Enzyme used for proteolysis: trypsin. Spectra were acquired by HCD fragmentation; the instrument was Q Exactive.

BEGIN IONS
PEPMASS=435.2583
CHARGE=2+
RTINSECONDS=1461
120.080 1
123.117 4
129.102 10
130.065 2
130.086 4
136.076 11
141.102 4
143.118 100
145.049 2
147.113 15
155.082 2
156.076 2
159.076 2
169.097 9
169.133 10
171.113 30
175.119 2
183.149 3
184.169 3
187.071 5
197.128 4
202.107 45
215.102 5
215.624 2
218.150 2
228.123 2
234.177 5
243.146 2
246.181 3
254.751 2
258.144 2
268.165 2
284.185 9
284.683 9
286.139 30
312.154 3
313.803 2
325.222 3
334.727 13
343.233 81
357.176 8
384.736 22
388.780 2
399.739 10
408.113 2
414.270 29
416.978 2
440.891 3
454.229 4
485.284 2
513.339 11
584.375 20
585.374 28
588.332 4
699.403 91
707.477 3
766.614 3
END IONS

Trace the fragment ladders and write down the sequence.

The precursor appears at m/z 435.2583 with charge 2+; its neutral mass is 868.502 Da.

The y ladder begins at 19.018 (water plus a proton) and is read from the C-terminus:
y1 147.113: +128.095 = K
y2 246.181: +99.068 = V
y3 343.233: +97.052 = P
y4 414.270: +71.037 = A
y5 513.339: +99.069 = V
y6 584.375: +71.036 = A
y7 699.403: +115.028 = D
How far from the last y ion to MH+? 170.11 = a gap that could be A + V, or G + L/I

b ions read from the N-terminal end; the starting point is a proton (1.007):
b2 171.113: +170.106 = a gap that could be A + V, or G + L/I
b3 286.139: +115.026 = D
b4 357.176: +71.037 = A

These steps get as far as (170.106 Da)DAVAPVK, leaving the gaps open.

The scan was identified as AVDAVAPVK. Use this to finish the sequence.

- AV: calculated 170.106, observed 170.106
Peptide mass: 868.502 Da (calculated).

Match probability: 0.99
Matched peaks: 129.102: y1-H2O, 130.086: y1-NH3, 141.102: int. AP-CO, 143.118: a2, 147.113: y1, 159.076: int. DA-CO, 169.097: int. AP, 169.133: int. PV-CO, 171.113: b2, 187.071: int. DA, 197.128: int. PV, 215.102: int. VD, 246.181: y2, 258.144: a3, 268.165: int. VAP, 286.139: b3, 325.222: y3-H2O, 343.233: y3, 357.176: b4, 399.739: y8^2+, 414.270: y4, 513.339: y5, 584.375: y6, 699.403: y7